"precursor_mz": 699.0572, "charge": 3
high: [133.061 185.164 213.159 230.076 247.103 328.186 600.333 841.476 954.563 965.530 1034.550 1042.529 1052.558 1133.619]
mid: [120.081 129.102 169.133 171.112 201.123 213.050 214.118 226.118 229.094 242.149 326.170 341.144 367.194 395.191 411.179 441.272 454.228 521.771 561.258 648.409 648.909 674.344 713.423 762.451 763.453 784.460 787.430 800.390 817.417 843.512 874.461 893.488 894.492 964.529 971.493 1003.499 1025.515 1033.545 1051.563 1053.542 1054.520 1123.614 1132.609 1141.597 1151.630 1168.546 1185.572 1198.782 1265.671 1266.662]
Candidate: IGNGNTIFPGAVIGAIPQDLK [probable, 90%]
Elemental formula: C95H155N25O28 | Matched intensity: 33% | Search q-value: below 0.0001 | Residues the ladder does not order: I1-G2, N3-F8, P9-G10, P17-K21
Ion assignments: 120.08 imm(F), 129.10 y1-18, 171.11 b2, 226.12 internal PGA, 229.09 internal GNG, 242.15 internal IGA, 341.14 internal PQD, 454.23 internal IPQD, 600.33 y5, 713.42 y6, 784.46 y7, 800.39 b8-17, 817.42 b8, 841.48 y8, 954.56 y9, 971.49 b10, 1042.53 b11, 1141.60 b12
Probably co-isolated: VLDLIAHMASVNN, charge 2, m/z 698.86; its peaks: 133.06 y1, 213.16 b2, 247.10 y2, 328.19 b3, 441.27 b4, 762.45 b7, 893.49 b8, 964.53 b9, 1051.56 b10

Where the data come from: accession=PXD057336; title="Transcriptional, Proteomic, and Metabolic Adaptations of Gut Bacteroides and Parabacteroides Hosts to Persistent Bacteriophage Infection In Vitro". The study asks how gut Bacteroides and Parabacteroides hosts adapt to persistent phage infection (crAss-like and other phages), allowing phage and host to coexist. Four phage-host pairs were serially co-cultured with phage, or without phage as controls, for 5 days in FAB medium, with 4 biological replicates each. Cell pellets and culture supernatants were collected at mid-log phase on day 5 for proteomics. Peptides were generated by digestion with trypsin. Data were collected with HCD fragmentation on Orbitrap Exploris 480.